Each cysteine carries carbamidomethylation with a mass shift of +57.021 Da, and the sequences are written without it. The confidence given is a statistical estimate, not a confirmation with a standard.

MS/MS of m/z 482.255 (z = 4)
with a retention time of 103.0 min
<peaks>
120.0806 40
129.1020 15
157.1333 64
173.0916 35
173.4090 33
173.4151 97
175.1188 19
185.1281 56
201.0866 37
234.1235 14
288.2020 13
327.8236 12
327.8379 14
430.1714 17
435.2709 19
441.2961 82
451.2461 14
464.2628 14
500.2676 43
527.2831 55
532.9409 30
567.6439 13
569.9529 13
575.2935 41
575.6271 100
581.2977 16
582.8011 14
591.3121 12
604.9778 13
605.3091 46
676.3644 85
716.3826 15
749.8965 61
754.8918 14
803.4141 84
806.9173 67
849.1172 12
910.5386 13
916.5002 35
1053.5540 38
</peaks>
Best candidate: IAQ(+0.98)NFGLQHLSSGHFLR [0.55]; alternatively IAQN(+0.98)FGLQHLSSGHFLR [0.45]
The doubt is over which residue is modified.
Source protein: Adenylate kinase 4, mitochondrial (AK4, P27144)
Peak labels (best match): imm F at 120.0806, a2 at 157.1333, internal AQ(+0.98)-CO at 173.0916, y1 at 175.1188, b2 at 185.1281, internal AQ(+0.98) at 201.0866, y2 at 288.2020, y3 at 435.2709, y12+++ at 451.2461, y13+++ at 500.2676, y9++ at 527.2831, y15+++ at 581.2977, y10-NH3++ at 582.8011, y10++ at 591.3121, y16+++ at 604.9778, y12++ at 676.3644, y6 at 716.3826, y13++ at 749.8965, y7 at 803.4141, y14++ at 806.9173, y8 at 916.5002, y9 at 1053.5540

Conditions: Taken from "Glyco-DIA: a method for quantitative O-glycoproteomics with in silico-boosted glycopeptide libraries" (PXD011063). This sample is of Homo sapiens origin. Method development for quantitative O-glycoproteomics using data-independent acquisition with a spectral library of core1 O-glycopeptides built from cell lines and human serum. Sample conditions: material: cells; extract: tryptic digest, VVA lectin enrichment (Tn glycopeptides). Proteolytic enzyme: trypsin. Fragmentation was carried out by HCD, with Orbitrap Fusion as the instrument.